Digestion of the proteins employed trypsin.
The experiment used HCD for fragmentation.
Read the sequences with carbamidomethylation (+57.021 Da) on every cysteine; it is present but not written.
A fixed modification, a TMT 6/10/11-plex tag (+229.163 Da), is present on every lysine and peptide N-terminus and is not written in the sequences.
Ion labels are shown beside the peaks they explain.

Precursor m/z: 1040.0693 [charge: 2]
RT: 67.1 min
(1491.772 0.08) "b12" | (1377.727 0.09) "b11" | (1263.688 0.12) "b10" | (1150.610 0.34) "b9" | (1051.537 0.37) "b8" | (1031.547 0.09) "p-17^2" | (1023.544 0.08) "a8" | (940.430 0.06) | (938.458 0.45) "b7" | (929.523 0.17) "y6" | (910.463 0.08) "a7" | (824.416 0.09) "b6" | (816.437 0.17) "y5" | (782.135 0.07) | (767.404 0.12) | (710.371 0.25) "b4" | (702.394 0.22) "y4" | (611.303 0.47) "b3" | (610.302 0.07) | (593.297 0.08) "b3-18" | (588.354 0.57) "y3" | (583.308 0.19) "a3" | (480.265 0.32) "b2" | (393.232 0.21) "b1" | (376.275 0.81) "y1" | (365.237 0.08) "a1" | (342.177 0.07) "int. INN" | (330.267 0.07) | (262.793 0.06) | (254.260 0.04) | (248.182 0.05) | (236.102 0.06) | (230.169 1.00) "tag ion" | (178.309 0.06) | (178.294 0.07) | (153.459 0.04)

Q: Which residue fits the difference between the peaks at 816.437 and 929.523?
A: Taking the difference yields 113.086, in agreement with leucine or isoleucine (L/I), residue mass 113.084.

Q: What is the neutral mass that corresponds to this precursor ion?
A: (m/z − 1.00728) × 2 = 2078.124 Da.

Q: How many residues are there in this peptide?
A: Length: 15 residues.

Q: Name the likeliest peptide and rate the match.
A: YSMVGGNLVINNPDK
Estimated confidence: 99%

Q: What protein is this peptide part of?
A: Contactin-1 (CNTN1, Q12860, Homo sapiens), residues 91 to 105; the same sequence is also encoded elsewhere (other genes: 1).

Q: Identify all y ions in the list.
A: y1, y3, y4, y5 and y6.

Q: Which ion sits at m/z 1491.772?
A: Peak m/z 1491.772 -> b12: the first 12 residues (YSMVGGNLVINN), charge 1+.

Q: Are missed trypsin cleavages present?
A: No, none.